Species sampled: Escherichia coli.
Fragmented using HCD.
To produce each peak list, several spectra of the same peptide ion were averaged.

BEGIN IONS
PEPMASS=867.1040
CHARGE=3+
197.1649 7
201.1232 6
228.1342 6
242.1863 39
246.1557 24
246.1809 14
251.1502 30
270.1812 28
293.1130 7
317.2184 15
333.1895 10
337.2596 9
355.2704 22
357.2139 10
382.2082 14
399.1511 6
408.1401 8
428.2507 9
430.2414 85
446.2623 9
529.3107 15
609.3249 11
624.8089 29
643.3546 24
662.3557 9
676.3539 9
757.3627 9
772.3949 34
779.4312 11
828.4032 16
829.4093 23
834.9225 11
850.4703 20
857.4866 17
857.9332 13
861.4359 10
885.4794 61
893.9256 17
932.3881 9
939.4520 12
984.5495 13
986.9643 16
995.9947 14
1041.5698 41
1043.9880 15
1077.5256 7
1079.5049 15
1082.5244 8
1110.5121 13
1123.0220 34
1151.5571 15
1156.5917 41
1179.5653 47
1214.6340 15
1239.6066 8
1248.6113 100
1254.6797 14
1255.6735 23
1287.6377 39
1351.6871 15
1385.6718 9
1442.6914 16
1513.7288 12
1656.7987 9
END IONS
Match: IKLSANWMAAAGHPGEDAGLYEAVK
Confidence in the match: confident, 99%
PTMs: none; Theoretical neutral mass: 2598.2901 Da; Backbone bonds with an ion: 20 of 24; Source protein: Phosphoribosylformylglycinamidine synthase (purL, P15254)
Peak assignments: 201.1232: internal LS | 242.1863: b2+ | 246.1809: y2+ | 293.1130: internal YE | 317.2184: y3+ | 337.2596: b3-H2O+ | 355.2704: b3+ | 399.1511: internal PGED | 428.2507: y4-H2O+ | 446.2623: y4+ | 609.3249: y5+ | 624.8089: y12++ | 676.3539: b13++ | 757.3627: y15++ | 779.4312: y7+ | 828.4032: y17++ | 829.4093: y24+++ | 850.4703: y8+ | 861.4359: parent-NH3+++ | 893.9256: y18++ | 939.4520: b19++ | 986.9643: y19++ | 995.9947: b20++ | 1043.9880: y20++ | 1077.5256: b21++ | 1079.5049: y21++ | 1123.0220: y22++ | 1151.5571: y11+ | 1179.5653: y23++ | 1214.6340: b12+ | 1248.6113: y12+ | 1351.6871: b13+ | 1385.6718: y13+ | 1442.6914: y14+ | 1513.7288: y15+